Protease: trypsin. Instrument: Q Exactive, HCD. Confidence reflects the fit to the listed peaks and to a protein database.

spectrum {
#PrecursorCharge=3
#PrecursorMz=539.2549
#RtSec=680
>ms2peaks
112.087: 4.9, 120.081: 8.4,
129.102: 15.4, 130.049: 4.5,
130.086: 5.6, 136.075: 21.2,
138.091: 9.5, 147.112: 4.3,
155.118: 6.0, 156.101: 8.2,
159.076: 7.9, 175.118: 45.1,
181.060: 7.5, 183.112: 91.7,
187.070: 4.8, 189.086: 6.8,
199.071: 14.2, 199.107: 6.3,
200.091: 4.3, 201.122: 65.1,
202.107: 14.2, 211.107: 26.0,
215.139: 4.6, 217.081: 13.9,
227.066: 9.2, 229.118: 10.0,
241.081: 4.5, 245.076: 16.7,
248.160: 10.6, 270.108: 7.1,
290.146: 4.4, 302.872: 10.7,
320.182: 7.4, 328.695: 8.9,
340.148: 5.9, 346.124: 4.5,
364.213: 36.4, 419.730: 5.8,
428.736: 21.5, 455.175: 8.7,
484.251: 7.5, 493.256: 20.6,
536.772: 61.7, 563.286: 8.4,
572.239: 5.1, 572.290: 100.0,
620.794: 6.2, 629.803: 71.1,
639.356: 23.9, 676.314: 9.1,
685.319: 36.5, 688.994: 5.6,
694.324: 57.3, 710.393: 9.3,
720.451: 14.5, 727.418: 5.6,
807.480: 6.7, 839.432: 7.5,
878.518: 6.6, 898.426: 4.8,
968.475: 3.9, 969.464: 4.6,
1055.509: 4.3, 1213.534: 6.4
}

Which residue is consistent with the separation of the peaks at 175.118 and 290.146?
The two peaks differ by 115.028; this matches aspartate (D), residue mass 115.027.

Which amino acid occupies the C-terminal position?
The residue is arginine (R).

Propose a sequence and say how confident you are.
EVEDASEEAPLRDR
How sure: 99%
Next best: n/a

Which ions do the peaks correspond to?
y(1) at 175.118 | y(2) at 290.146 | y(5)++ at 328.695 | y(6) at 727.418 | y(6)++ at 364.213 | y(7)++ at 428.736 | y(8)++ at 493.256 | y(9)++ at 536.772 | y(10)++ at 572.290 | y(11)++ at 629.803 | y(12)++ at 694.324 | b(2) at 229.118 | y(5)-NH3 at 639.356 | y(5)-NH3++ at 320.182 | y(6)-NH3 at 710.393 | y(7)-NH3 at 839.432 | y(7)-H2O++ at 419.730 | y(8)-NH3 at 968.475 | y(8)-H2O++ at 484.251 | y(9)-NH3 at 1055.509 | y(10)-H2O++ at 563.286 | y(11)-H2O++ at 620.794 | y(12)-H2O++ at 685.319 | b(2)-H2O at 211.107 | b(3)-H2O at 340.148 | b(4)-H2O at 455.175 | a(2) at 201.122 | internal AS at 159.076 | internal DA at 187.070 | internal SE-CO at 189.086 | internal SE-H2O at 199.071 | internal SE at 217.081 | internal ED-H2O at 227.066 | internal ED at 245.076 | internal SEE at 346.124 | imm. R-NH3 at 112.087

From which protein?
Sarcalumenin (Srl, Q7TQ48), residues 21 to 34.

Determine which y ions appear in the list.
y1, y2, y5, y6, y7, y8, y9, y10, y11 and y12.